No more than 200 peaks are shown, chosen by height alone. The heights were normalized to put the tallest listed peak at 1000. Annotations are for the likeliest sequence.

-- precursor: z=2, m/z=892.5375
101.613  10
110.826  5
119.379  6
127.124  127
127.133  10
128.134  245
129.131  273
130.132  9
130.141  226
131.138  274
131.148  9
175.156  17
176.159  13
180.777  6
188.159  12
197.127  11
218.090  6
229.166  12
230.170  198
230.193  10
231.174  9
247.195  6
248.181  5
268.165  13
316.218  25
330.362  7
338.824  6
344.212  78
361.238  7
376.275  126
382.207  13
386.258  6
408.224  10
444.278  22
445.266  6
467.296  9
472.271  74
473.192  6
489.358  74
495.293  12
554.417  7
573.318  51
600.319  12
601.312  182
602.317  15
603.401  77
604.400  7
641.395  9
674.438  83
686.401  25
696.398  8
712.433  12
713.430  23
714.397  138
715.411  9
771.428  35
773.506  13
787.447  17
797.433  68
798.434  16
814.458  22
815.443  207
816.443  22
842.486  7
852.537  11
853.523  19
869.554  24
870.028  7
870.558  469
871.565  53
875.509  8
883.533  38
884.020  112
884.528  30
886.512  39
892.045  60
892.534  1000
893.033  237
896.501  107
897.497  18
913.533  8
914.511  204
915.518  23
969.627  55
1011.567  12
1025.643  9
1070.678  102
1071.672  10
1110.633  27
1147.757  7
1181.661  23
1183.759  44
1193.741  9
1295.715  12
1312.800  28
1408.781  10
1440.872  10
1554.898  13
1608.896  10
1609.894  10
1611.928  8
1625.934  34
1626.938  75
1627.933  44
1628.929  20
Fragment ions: [(376.275, "y1"), (489.358, "y2"), (603.401, "y3"), (674.438, "y4"), (773.506, "y5"), (870.558, "y6"), (969.627, "y7"), (1070.678, "y8"), (1183.759, "y9"), (1312.800, "y10"), (344.212, "b1"), (472.271, "b2"), (601.312, "b3"), (714.397, "b4"), (815.443, "b5"), (914.511, "b6"), (1011.567, "b7"), (1110.633, "b8"), (1181.661, "b9"), (1295.715, "b10"), (797.433, "b5-H2O"), (896.501, "b6-H2O"), (316.218, "a1"), (444.278, "a2"), (573.318, "a3"), (686.401, "a4"), (787.447, "a5"), (886.512, "a6"), (883.533, "prec-H2O²⁺"), (884.020, "prec-NH3²⁺"), (892.534, "prec²⁺"), (197.127, "internal VP"), (268.165, "internal PVA"), (382.207, "internal PVAN"), (495.293, "internal PVANL"), (230.170, "tag ion"), (127.124, "tag reporter"), (127.133, "tag reporter"), (128.134, "tag reporter"), (129.131, "tag reporter"), (130.132, "tag reporter"), (130.141, "tag reporter"), (131.138, "tag reporter"), (131.148, "tag reporter"), (231.174, "tag ion isotope"), (602.317, "b3 isotope"), (604.400, "y3 isotope"), (798.434, "b5-H2O isotope"), (816.443, "b5 isotope"), (871.565, "y6 isotope"), (884.528, "prec-NH3²⁺ isotope"), (893.033, "prec²⁺ isotope"), (897.497, "b6-H2O isotope"), (915.518, "b6 isotope")]
Candidate: [+229.1629]-NQEITVPVANLK[+229.1629]
Estimated confidence: near certain, 99%
Modifications: a TMT 6/10/11-plex tag on the N-terminus and a TMT 6/10/11-plex tag on K12; Chemical formula: C74[13C]8H140N18[15N]2O23; Intensity explained: 88%; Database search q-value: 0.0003; Taxon: Gallus gallus; Order taken from the database: none

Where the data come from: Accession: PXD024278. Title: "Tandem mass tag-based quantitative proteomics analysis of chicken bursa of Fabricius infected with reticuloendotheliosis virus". The sample comes from Gallus gallus. Proteolytic enzyme: trypsin. Instrument: Q Exactive Plus, HCD.